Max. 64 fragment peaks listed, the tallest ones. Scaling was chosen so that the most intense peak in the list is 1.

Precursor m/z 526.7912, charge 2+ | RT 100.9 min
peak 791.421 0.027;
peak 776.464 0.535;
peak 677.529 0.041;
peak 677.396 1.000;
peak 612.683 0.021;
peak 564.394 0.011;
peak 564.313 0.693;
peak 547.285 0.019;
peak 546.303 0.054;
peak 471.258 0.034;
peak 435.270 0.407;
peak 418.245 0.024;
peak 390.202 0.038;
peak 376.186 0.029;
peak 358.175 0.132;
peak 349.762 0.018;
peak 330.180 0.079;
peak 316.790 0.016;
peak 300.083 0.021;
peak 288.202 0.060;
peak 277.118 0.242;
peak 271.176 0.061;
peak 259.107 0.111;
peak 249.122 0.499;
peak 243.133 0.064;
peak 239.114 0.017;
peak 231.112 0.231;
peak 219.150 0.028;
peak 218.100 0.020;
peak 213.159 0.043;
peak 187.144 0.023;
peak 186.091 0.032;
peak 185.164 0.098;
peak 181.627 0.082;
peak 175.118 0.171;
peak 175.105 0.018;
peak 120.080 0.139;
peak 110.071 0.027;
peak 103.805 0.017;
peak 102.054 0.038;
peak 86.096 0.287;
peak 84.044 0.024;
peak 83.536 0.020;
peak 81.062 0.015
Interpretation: EFLVEIFR [more likely than not] or EFLVEFIR [less likely]
Observed mass: 1051.568 Da
Fragment assignments (best match):
84.04,Imm-E-H2O
86.10,Imm-L/I
102.05,a1
120.08,Imm-F
175.12,y1
185.16,int(LV-CO)
213.16,int(LV)
243.13,int(EI)
249.12,a2
259.11,b2-H2O
277.12,b2
390.20,b3
418.25,y3-NH3
435.27,y3
471.26,b4-H2O
546.30,y4-H2O
547.29,y4-NH3
564.31,y4
776.46,y6

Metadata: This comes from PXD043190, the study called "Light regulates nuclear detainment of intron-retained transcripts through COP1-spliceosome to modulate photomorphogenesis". Sample from Arabidopsis thaliana. Sample details: genotype: DCS2 overexpression (YFP tag); treatment: immunoprecipitation bait DCS2 (YFP tag). The proteins underwent trypsin digestion. Instrument and fragmentation method: Orbitrap Fusion, HCD.